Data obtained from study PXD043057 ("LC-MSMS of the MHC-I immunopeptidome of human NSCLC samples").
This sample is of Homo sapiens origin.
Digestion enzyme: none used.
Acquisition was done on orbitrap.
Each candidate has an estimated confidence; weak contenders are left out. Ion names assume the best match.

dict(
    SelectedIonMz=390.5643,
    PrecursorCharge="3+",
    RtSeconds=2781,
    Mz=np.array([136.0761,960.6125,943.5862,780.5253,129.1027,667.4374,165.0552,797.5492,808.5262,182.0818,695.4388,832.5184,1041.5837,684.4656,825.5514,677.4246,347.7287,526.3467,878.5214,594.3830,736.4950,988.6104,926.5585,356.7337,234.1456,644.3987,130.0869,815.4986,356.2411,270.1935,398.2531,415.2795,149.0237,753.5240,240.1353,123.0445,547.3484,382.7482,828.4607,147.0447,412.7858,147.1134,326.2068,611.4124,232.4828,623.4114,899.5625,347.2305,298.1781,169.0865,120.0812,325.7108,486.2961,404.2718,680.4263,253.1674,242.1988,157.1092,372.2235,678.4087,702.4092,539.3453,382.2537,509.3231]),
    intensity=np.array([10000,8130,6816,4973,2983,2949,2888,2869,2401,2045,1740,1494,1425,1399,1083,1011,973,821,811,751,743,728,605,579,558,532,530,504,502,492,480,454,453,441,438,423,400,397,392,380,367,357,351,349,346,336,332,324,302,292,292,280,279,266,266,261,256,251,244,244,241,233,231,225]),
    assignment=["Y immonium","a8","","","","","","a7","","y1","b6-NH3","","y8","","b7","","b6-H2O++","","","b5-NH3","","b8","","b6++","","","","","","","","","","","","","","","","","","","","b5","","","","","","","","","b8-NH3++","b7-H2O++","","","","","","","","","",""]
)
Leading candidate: KLRGRTLYY - 99%
Modifications: none; Formula: C54H88N16O13; Error: -0.5 ppm; Explained intensity: 42%; Bonds covered: 5 of 8; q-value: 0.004; Observed mass: 1168.671 Da
Further peaks fit a co-eluting peptide: RLQKPSLLSK, charge 3, m/z 390.58; its peaks: 147.11 (y1), 234.15 (y2), 270.19 (b2), 347.23 (y3), 398.25 (b3), 526.35 (b4), 547.35 (y5), 644.40 (y6)